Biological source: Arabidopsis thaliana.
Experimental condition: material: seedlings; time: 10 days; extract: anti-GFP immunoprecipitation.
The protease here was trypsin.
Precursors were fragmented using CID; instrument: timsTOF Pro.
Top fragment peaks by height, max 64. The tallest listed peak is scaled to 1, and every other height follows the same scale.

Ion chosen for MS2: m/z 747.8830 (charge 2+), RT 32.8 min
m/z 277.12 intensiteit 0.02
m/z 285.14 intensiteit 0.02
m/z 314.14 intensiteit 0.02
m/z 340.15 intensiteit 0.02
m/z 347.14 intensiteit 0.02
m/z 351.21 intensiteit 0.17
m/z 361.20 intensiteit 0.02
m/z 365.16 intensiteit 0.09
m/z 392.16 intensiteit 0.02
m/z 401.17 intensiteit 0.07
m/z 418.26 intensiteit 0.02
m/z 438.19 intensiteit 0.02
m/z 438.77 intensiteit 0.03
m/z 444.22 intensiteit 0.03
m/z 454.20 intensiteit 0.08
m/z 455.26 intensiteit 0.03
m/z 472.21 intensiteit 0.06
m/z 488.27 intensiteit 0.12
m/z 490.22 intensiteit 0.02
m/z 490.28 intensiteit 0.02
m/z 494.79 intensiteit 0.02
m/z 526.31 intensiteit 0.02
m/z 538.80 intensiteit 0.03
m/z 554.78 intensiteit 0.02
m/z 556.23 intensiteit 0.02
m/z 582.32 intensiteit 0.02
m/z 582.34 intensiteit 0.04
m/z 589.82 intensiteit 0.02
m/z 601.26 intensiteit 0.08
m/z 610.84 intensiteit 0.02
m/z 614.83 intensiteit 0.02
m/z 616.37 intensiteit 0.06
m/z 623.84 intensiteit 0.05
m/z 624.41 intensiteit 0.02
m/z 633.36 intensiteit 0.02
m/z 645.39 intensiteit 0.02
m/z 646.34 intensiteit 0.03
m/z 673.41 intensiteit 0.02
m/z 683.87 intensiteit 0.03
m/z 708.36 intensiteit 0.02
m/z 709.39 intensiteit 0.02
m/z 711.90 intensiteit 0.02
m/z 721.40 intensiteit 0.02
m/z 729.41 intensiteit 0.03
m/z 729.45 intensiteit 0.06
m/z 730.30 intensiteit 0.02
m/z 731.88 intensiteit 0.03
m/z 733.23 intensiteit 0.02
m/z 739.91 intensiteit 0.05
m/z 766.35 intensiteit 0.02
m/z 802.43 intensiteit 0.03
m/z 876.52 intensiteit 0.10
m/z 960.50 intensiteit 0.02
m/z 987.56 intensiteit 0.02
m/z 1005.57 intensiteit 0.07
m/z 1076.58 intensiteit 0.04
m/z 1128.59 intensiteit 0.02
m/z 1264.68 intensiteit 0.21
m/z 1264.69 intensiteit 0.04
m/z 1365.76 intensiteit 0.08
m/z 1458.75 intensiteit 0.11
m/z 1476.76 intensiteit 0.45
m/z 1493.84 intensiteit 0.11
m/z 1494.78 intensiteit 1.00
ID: ETTSAEFLKHFGK
How sure: 99%
Monoisotopic mass: 1493.7514 Da
Mass error: +0.0 ppm
Share of listed intensity explained: 56%
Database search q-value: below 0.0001
Neutral mass: 1493.751 Da
Order not fixed by the main ion series: E1-T2, G12-K13
Assignments:
m/z 277.12 intensiteit 0.02 = unknown
m/z 285.14 intensiteit 0.02 = unknown
m/z 314.14 intensiteit 0.02 = b3-H2O
m/z 340.15 intensiteit 0.02 = unknown
m/z 347.14 intensiteit 0.02 = unknown
m/z 351.21 intensiteit 0.17 = y3
m/z 361.20 intensiteit 0.02 = unknown
m/z 365.16 intensiteit 0.09 = unknown
m/z 392.16 intensiteit 0.02 = unknown
m/z 401.17 intensiteit 0.07 = b4-H2O
m/z 418.26 intensiteit 0.02 = unknown
m/z 438.19 intensiteit 0.02 = unknown
m/z 438.77 intensiteit 0.03 = y7++
m/z 444.22 intensiteit 0.03 = unknown
m/z 454.20 intensiteit 0.08 = unknown
m/z 455.26 intensiteit 0.03 = unknown
m/z 472.21 intensiteit 0.06 = b5-H2O
m/z 488.27 intensiteit 0.12 = y4
m/z 490.22 intensiteit 0.02 = b5
m/z 490.28 intensiteit 0.02 = unknown
m/z 494.79 intensiteit 0.02 = unknown
m/z 526.31 intensiteit 0.02 = unknown
m/z 538.80 intensiteit 0.03 = y9++
m/z 554.78 intensiteit 0.02 = unknown
m/z 556.23 intensiteit 0.02 = unknown
m/z 582.32 intensiteit 0.02 = y10++
m/z 582.34 intensiteit 0.04 = unknown
m/z 589.82 intensiteit 0.02 = unknown
m/z 601.26 intensiteit 0.08 = b6-H2O
m/z 610.84 intensiteit 0.02 = unknown
m/z 614.83 intensiteit 0.02 = unknown
m/z 616.37 intensiteit 0.06 = y5
m/z 623.84 intensiteit 0.05 = y11-H2O++
m/z 624.41 intensiteit 0.02 = unknown
m/z 633.36 intensiteit 0.02 = unknown
m/z 645.39 intensiteit 0.02 = unknown
m/z 646.34 intensiteit 0.03 = b11++
m/z 673.41 intensiteit 0.02 = unknown
m/z 683.87 intensiteit 0.03 = unknown
m/z 708.36 intensiteit 0.02 = unknown
m/z 709.39 intensiteit 0.02 = unknown
m/z 711.90 intensiteit 0.02 = unknown
m/z 721.40 intensiteit 0.02 = unknown
m/z 729.41 intensiteit 0.03 = unknown
m/z 729.45 intensiteit 0.06 = y6
m/z 730.30 intensiteit 0.02 = unknown
m/z 731.88 intensiteit 0.03 = unknown
m/z 733.23 intensiteit 0.02 = unknown
m/z 739.91 intensiteit 0.05 = unknown
m/z 766.35 intensiteit 0.02 = b7
m/z 802.43 intensiteit 0.03 = unknown
m/z 876.52 intensiteit 0.10 = y7
m/z 960.50 intensiteit 0.02 = unknown
m/z 987.56 intensiteit 0.02 = y8-H2O
m/z 1005.57 intensiteit 0.07 = y8
m/z 1076.58 intensiteit 0.04 = y9
m/z 1128.59 intensiteit 0.02 = unknown
m/z 1264.68 intensiteit 0.21 = y11
m/z 1264.69 intensiteit 0.04 = unknown
m/z 1365.76 intensiteit 0.08 = unknown
m/z 1458.75 intensiteit 0.11 = unknown
m/z 1476.76 intensiteit 0.45 = unknown
m/z 1493.84 intensiteit 0.11 = unknown
m/z 1494.78 intensiteit 1.00 = precursor